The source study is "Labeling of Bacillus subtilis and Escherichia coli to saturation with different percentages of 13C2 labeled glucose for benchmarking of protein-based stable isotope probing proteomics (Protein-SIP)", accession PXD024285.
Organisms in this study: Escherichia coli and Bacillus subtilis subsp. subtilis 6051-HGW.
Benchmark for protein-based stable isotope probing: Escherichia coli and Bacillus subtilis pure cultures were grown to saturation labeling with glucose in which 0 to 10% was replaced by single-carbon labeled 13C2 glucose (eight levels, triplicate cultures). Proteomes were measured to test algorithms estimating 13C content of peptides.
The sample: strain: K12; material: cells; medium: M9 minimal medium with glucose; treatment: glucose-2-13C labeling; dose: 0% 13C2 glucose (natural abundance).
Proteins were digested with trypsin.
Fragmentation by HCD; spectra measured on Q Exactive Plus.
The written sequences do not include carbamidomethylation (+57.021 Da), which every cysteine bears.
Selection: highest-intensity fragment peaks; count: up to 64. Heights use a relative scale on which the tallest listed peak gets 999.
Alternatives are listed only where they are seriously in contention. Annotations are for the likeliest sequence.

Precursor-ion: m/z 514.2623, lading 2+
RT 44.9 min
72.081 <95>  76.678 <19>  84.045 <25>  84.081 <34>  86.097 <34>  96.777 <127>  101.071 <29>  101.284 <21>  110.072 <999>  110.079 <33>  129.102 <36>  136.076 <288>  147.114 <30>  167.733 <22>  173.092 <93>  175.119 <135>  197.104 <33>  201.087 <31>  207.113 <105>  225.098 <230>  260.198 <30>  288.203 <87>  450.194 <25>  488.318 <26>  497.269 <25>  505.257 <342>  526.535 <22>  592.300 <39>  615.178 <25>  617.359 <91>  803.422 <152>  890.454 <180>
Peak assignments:
ion	m/z
Imm-H	110.07
precursor-H2O++	505.26
b2+	225.10
y8+	890.45
y7+	803.42
y1+	175.12
Imm-V	72.08
y5+	617.36
Imm-L/I	86.10
a2+	197.10
y4+	488.32
Imm-E-H2O	84.05
Likeliest peptide: HSADEITVR
ID confidence: 99%
Mods: none; Elemental formula: C42H70N14O16; Calculated mass: 1026.5094 Da; Error: +0.6 ppm; Bonds covered: 5 of 8; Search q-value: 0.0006; From protein: FMN-dependent NADH:quinone oxidoreductase (azoR, Q8X9S9); Protein positions: 33-41; Neutral mass: 1026.510 Da; Residues the ladder does not order: A3-D4, I6-V8